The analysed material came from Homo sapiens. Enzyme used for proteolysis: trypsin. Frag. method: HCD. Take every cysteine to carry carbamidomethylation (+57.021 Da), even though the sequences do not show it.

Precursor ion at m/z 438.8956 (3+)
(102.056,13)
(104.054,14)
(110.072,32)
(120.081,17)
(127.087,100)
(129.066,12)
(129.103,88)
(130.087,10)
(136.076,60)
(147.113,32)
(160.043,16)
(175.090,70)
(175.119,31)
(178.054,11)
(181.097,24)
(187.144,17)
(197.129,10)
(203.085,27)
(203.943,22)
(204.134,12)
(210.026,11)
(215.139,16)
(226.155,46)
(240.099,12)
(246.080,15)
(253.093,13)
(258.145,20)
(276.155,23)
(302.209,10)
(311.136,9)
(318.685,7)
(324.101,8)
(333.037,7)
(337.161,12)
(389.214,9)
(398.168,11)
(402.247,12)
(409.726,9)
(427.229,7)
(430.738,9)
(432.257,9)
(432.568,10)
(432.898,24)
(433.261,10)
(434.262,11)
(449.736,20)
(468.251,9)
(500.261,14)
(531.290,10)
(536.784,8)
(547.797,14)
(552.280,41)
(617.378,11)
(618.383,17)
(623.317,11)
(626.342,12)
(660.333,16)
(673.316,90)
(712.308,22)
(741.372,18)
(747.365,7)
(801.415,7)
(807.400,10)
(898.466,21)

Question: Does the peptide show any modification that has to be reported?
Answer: Negative.

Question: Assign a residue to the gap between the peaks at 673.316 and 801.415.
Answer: The distance between the peaks is 128.099, which fits the residue mass of lysine (K), 128.095.

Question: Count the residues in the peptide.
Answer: Peptide length = 13 residues.

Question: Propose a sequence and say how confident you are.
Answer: AMLTPKPAGGDEK
Reliability: very high
Alternatives: -

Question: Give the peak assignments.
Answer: 102.056 is immonium E | 104.054 is immonium M | 129.103 is y1-H2O | 130.087 is y1-NH3 | 147.113 is y1 | 175.090 is a2 | 203.085 is b2 | 258.145 is y2-H2O | 276.155 is y2 | 337.161 is y7^2 | 398.168 is int(PAGGD) | 449.736 is y9^2 | 500.261 is y10^2 | 547.797 is y11-H2O^2 | 673.316 is y7 | 801.415 is y8 | 898.466 is y9

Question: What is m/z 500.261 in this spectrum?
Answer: m/z 500.261 is y10^2: the last 10 residues (TPKPAGGDEK), charge 2+.

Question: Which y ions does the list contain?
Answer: y1, y2, y7, y8, y9 and y10.

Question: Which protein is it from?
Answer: Proliferation marker protein Ki-67 (MKI67, P46013), residues 1173 to 1185.